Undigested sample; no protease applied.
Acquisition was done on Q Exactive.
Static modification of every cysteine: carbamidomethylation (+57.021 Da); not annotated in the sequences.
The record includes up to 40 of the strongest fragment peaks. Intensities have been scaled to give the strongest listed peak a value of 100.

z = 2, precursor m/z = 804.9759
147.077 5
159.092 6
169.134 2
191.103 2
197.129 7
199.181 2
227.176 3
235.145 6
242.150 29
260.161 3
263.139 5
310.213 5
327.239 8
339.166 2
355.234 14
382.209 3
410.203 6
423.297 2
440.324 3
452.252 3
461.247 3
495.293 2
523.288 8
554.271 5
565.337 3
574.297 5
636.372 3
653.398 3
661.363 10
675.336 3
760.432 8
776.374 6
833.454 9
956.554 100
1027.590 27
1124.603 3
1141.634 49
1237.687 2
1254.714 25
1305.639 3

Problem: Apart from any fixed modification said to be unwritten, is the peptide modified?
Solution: No, none to report.

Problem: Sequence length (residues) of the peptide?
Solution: 16 residues in total.

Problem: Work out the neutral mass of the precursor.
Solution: 1607.937 Da, which is the difference m/z − 1.00728 multiplied by 2.

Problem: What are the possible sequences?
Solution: GALLLNAPVVSITQGR
Posterior probability: 99%
Runners-up: none found

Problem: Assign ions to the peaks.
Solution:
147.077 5 unknown
159.092 6 unknown
169.134 2 int PV-CO
191.103 2 unknown
197.129 7 int PV
199.181 2 int LL-CO
227.176 3 int LL
235.145 6 unknown
242.150 29 b3
260.161 3 unknown
263.139 5 unknown
310.213 5 unknown
327.239 8 a4
339.166 2 unknown
355.234 14 b4
382.209 3 int NAPV
410.203 6 unknown
423.297 2 unknown
440.324 3 unknown
452.252 3 unknown
461.247 3 y4
495.293 2 unknown
523.288 8 unknown
554.271 5 unknown
565.337 3 b6-NH3
574.297 5 unknown
636.372 3 b7-NH3
653.398 3 b7
661.363 10 y6
675.336 3 unknown
760.432 8 y7
776.374 6 unknown
833.454 9 unknown
956.554 100 y9
1027.590 27 y10
1124.603 3 y11-NH3
1141.634 49 y11
1237.687 2 y12-NH3
1254.714 25 y12
1305.639 3 unknown

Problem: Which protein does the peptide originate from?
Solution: L-amino-acid oxidase (Il4i1, O09046, Mus musculus), residues 278 to 293.

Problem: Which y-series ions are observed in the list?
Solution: y4, y6, y7, y9, y10, y11 and y12.

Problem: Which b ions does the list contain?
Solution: b3, b4 and b7.